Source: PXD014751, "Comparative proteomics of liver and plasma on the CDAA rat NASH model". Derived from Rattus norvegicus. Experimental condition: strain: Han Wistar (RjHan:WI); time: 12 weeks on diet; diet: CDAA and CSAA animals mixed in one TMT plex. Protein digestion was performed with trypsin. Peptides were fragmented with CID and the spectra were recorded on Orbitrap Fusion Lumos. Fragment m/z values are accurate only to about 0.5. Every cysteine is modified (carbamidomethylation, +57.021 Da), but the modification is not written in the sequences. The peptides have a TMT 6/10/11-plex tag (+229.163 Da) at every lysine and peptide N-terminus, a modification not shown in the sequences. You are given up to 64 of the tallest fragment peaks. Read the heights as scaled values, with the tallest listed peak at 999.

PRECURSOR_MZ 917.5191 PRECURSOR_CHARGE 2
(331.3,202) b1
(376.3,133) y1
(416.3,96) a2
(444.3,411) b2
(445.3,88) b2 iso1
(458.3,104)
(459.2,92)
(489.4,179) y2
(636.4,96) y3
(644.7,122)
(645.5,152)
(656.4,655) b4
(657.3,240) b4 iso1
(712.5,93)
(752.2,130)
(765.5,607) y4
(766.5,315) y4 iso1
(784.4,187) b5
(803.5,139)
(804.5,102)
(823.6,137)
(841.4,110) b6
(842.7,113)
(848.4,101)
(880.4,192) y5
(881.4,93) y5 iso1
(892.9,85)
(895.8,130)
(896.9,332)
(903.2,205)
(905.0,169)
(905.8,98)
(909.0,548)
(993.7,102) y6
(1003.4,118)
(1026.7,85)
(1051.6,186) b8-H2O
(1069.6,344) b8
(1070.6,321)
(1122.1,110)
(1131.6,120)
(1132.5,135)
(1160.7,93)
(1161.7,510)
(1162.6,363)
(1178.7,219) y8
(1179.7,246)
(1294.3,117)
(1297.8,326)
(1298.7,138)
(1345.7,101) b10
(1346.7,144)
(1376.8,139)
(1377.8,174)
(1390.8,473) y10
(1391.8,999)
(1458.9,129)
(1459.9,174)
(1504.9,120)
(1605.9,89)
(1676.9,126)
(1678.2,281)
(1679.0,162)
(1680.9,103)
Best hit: TLPDQGLDEFLK
Probability correct: 99%
Mods: only the fixed ones
Chemical formula: C78[13C]8H138N16[15N]2O25
Calculated monoisotopic mass: 1833.0290 Da
Error: -2.9 ppm
Intensity explained: 38%
Bonds covered: 10 of 11
Protein match: Cytochrome P450 4F1 (Cyp4f1, P33274)
Protein positions: 277-288
Taxon: Rattus norvegicus
Measured neutral mass: 1833.024 Da
Order not fixed by the main ion series: P3-D4